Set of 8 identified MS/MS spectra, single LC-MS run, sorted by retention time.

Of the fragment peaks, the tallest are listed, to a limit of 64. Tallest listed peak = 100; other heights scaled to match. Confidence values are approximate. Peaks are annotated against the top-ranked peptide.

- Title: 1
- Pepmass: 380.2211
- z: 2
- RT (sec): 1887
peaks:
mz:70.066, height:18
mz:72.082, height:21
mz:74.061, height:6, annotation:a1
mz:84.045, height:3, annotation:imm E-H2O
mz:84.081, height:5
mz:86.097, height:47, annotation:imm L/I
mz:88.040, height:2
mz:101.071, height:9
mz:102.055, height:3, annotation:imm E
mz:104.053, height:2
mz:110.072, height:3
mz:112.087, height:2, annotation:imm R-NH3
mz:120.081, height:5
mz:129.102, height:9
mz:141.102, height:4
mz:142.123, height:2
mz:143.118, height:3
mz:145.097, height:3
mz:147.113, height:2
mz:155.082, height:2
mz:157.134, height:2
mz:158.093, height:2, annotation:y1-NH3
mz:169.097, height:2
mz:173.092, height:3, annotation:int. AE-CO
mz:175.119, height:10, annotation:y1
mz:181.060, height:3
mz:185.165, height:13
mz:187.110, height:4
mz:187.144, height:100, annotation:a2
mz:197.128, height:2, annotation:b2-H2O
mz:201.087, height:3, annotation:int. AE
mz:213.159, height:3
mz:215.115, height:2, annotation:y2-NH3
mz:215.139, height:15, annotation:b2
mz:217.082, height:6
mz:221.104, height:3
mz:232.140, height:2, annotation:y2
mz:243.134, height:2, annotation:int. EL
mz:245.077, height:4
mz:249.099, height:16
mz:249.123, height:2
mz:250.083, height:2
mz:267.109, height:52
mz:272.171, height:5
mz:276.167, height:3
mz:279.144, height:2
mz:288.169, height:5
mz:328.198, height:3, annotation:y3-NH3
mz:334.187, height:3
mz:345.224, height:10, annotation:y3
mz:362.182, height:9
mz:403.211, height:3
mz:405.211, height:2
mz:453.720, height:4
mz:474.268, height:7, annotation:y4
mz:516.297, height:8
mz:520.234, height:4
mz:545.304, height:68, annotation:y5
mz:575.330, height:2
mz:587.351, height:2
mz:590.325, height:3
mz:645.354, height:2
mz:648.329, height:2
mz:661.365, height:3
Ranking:
  TIAELGR (98%)
Matched intensity: 52%

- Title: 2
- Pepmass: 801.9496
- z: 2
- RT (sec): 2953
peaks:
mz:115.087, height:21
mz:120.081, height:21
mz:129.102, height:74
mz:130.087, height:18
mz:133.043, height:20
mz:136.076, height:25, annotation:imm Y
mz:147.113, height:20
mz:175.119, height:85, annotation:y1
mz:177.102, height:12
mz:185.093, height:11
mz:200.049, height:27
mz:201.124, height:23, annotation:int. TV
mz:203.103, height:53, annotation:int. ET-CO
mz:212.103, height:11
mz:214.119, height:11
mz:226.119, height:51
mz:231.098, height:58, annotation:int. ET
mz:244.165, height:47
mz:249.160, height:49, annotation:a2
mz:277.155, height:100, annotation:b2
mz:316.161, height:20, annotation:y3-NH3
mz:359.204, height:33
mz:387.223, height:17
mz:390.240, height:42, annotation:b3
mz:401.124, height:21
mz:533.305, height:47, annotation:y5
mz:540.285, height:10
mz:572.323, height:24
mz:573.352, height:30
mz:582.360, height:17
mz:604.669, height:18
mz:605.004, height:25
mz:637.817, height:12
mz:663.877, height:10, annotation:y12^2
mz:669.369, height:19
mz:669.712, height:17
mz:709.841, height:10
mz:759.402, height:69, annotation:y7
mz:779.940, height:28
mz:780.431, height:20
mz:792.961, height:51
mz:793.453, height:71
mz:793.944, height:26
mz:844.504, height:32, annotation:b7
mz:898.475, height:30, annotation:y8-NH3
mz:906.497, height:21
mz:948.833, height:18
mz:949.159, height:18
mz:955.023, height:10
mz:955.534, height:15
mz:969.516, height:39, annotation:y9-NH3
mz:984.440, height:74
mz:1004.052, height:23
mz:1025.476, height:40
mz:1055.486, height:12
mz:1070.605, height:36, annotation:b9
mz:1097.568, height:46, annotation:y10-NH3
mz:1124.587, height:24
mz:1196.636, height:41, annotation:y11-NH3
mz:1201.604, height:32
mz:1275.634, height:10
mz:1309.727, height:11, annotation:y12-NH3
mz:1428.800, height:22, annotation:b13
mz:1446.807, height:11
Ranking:
  LYIVQARPETVASR (90%)
Matched intensity: 43%

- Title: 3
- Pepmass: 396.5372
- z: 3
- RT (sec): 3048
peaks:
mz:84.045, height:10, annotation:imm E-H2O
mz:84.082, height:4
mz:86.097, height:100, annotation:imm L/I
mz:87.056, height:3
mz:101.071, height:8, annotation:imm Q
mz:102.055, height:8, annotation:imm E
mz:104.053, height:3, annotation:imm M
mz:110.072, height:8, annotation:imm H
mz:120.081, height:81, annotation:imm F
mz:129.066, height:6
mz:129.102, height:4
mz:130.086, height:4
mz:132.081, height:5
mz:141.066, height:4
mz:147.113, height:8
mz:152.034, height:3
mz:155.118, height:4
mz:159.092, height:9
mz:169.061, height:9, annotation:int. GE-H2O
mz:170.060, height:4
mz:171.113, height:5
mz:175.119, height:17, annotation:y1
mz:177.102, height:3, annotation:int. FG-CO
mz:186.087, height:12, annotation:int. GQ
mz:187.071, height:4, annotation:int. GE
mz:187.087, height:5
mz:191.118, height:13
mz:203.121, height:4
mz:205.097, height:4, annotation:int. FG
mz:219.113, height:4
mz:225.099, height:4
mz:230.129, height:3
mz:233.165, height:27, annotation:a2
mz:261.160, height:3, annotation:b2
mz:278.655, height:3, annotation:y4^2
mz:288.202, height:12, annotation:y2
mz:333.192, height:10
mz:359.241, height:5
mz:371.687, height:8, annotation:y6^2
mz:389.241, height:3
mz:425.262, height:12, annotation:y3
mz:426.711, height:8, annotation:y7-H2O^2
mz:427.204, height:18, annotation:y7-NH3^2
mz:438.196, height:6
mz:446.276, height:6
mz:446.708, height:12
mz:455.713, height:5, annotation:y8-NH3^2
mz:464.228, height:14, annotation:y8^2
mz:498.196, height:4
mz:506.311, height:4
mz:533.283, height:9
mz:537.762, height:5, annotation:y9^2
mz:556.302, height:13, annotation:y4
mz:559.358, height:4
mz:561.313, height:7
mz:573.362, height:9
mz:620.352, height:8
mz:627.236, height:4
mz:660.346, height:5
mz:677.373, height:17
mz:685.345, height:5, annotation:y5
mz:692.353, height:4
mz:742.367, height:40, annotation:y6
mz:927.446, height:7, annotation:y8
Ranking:
  LFGQGEMHLR (99%)
Matched intensity: 68%

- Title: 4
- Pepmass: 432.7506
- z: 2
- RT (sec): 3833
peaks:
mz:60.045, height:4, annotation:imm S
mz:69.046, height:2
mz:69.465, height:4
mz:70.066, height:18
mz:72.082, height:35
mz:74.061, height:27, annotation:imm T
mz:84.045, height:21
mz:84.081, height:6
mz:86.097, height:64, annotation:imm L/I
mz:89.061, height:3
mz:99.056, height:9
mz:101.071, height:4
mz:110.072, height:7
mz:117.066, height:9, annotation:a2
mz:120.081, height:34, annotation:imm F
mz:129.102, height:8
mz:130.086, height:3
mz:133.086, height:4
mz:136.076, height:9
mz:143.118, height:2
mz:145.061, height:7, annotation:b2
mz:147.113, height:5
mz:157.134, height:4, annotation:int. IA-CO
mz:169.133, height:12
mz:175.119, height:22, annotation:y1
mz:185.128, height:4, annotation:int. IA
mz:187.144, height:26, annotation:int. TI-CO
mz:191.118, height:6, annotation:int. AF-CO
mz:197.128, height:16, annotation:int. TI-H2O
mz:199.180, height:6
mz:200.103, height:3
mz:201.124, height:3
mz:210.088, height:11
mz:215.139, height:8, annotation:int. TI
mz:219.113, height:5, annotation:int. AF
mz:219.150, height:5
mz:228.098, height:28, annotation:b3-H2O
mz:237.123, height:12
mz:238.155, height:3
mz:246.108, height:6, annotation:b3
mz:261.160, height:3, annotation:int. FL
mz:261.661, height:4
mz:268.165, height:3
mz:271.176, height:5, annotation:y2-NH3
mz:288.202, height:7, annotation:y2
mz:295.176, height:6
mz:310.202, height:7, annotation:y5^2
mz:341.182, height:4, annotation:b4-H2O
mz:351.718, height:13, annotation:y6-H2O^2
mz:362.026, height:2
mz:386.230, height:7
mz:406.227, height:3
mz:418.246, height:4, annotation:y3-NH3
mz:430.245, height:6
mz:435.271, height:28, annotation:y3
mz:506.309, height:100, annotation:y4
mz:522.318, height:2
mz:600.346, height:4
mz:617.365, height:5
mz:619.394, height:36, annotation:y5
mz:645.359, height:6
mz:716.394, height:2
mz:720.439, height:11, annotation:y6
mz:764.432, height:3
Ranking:
  GSTIAFLR (99%)
Matched intensity: 66%

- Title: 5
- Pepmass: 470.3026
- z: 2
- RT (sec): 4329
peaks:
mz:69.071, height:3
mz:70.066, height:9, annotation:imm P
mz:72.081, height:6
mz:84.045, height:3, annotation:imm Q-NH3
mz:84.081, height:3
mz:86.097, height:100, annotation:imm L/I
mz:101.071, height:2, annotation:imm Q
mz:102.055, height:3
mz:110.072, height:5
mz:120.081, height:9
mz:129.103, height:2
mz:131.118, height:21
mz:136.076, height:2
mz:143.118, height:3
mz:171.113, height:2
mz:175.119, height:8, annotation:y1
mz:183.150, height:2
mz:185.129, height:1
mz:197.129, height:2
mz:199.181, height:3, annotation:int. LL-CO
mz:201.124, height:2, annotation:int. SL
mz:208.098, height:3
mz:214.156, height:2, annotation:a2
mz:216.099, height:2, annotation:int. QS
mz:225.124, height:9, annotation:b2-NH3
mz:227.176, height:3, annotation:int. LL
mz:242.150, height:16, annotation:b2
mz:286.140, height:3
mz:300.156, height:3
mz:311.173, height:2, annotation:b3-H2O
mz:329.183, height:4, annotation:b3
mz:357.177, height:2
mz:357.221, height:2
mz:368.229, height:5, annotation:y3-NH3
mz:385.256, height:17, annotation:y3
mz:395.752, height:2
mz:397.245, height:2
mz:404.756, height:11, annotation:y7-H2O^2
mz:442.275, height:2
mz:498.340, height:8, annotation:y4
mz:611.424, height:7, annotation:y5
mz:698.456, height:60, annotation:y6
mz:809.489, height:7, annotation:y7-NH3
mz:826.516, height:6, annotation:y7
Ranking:
  IQSLLPLR (99%)
Matched intensity: 77%

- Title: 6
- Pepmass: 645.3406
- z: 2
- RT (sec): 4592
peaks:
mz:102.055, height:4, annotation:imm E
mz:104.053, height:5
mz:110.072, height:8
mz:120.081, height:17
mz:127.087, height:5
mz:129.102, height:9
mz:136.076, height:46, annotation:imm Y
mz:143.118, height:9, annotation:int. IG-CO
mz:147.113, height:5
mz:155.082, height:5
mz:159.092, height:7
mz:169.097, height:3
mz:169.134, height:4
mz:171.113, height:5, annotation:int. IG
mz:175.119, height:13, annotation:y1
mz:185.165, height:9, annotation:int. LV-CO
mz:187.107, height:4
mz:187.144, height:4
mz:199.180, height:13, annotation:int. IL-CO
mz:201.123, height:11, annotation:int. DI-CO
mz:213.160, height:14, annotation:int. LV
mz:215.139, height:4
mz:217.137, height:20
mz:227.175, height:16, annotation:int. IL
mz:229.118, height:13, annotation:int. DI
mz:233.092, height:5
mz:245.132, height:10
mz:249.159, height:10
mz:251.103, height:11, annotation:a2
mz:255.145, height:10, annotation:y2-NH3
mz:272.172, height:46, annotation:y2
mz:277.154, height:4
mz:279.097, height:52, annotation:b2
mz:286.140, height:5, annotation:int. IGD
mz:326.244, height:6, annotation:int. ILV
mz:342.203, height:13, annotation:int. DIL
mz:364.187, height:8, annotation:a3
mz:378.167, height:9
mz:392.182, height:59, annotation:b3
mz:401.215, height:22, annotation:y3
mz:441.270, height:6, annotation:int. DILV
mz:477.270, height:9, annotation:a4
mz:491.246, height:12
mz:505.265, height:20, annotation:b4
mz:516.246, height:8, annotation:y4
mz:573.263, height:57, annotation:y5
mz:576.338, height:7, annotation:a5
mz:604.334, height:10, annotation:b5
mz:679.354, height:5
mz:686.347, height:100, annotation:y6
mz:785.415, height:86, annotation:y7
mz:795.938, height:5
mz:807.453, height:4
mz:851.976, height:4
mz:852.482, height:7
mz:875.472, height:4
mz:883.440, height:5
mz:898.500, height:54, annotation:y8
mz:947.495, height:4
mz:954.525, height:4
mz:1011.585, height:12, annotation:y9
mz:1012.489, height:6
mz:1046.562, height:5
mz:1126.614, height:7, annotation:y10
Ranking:
  YDILVIGDEPR (99%)
Matched intensity: 79%

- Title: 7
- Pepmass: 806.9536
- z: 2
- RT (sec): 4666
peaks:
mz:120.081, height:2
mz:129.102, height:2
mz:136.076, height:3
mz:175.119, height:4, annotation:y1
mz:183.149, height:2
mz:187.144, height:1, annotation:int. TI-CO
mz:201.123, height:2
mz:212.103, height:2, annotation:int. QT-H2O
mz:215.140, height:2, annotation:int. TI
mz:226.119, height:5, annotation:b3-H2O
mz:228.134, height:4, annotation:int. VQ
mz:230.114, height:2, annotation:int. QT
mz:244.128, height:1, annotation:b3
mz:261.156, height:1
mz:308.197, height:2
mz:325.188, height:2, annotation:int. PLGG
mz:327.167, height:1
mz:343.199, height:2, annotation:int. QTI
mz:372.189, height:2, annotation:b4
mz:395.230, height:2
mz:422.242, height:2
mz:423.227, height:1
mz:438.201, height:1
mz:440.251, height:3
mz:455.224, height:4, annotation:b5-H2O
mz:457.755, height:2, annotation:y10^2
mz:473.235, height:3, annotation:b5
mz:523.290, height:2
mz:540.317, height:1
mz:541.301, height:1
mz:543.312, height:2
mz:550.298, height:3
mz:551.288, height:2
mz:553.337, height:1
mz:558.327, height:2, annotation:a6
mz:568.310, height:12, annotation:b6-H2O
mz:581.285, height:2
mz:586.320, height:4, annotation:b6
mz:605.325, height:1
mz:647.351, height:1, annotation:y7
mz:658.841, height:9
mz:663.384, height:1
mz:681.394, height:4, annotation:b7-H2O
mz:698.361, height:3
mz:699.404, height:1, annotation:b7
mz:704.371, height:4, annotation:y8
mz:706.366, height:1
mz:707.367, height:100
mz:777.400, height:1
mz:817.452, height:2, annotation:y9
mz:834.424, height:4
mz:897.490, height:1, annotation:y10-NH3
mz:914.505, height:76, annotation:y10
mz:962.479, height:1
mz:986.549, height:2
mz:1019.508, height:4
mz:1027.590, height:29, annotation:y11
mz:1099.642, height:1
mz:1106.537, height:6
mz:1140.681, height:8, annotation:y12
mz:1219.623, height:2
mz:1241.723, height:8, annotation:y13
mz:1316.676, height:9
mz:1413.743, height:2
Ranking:
  GSVQTIIPLGGSSGALR (99%)
Matched intensity: 50%

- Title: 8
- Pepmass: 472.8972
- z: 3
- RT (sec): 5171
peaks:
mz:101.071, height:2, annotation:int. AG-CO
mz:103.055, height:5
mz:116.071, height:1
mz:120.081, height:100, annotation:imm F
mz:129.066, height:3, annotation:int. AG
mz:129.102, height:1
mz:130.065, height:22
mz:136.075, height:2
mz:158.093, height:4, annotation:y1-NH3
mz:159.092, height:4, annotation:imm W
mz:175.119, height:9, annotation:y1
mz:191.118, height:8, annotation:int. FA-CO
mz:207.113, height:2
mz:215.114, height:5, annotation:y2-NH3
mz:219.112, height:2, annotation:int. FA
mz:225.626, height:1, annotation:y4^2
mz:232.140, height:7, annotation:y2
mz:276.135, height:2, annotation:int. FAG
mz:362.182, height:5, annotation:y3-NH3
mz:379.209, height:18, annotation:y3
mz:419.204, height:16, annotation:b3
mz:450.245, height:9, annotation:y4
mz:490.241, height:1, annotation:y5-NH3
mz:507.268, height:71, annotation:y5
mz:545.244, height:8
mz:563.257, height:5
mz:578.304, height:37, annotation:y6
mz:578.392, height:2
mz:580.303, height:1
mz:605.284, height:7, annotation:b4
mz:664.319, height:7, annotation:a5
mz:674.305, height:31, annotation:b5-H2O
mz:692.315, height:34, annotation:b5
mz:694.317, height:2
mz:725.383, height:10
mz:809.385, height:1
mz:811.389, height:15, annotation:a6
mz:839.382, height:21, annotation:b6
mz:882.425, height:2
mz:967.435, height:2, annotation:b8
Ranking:
  RFDWSFAGAFGR (99%)
Matched intensity: 87%

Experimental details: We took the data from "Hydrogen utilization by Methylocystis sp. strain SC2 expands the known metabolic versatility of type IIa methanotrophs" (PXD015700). This sample is of Methylocystis hydrogenophila origin. The sample: strain: SC2; material: cells. Digested with trypsin. Acquired on Q Exactive.